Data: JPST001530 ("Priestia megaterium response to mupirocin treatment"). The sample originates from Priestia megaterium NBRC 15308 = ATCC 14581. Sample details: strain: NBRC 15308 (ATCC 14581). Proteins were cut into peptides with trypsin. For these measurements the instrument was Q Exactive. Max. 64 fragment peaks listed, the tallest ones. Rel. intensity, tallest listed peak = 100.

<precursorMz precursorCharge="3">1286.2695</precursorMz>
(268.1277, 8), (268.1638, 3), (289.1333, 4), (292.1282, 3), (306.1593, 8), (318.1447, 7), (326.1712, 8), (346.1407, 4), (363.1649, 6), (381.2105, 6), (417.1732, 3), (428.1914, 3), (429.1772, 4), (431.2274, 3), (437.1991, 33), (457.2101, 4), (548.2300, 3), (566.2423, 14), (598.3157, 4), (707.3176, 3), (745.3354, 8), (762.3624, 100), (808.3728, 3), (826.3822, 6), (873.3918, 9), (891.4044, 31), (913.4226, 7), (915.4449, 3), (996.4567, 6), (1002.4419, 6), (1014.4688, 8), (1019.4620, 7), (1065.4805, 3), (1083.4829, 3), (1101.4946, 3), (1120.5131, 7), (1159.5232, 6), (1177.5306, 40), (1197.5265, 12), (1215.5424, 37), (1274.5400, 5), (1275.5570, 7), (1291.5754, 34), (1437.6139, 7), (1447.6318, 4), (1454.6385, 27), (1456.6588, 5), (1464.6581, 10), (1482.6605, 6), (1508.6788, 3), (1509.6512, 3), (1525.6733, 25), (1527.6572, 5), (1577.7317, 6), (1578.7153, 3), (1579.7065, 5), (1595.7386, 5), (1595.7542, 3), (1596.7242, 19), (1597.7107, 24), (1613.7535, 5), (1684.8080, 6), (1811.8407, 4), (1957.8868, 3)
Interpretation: AMTNLASHSTSNPTSIAQYATIAAYNGTQEPVEMMR
Match probability: 99%
Alternatives: none close
Chemical formula: C162H258N46O57S3
Share of listed intensity explained: 81%
From protein: Aminotransferase (BG04_3691, A0A0B6AX63)
Residues: 258-293
Organism: Priestia megaterium
Measured neutral mass: 3855.787 Da
Annotation: 762.3624: y6, 1177.5306: y10, 1215.5424: b12, 1291.5754: y11, 437.1991: y3, 891.4044: y7, 1454.6385: y12, 1525.6733: y13, 1596.7242: y14, 566.2423: y4, 1197.5265: b12-18, 873.3918: y7-18, 326.1712: EPV internal, 745.3354: y6-17, 1014.4688: b10, 306.1593: y2, 1437.6139: y12-17, 1120.5131: y9, 1019.4620: y8, 913.4226: b9, 1684.8080: b17, 1002.4419: y8-17, 363.1649: AQY internal, 996.4567: b10-18, 1482.6605: b15-18, 1159.5232: y10-18, 826.3822: b8, 1613.7535: b16, 1274.5400: y11-17, 457.2101: b9(2+), 598.3157: PTSIAQ internal, 289.1333: y2-17, 1957.8868: b19-18, 808.3728: b8-18, 707.3176: b14(2+), 292.1282: QY internal, 1083.4829: b11-18, 1101.4946: b11, 1595.7542: b16-18, 548.2300: y4-18, 1578.7153: y14-18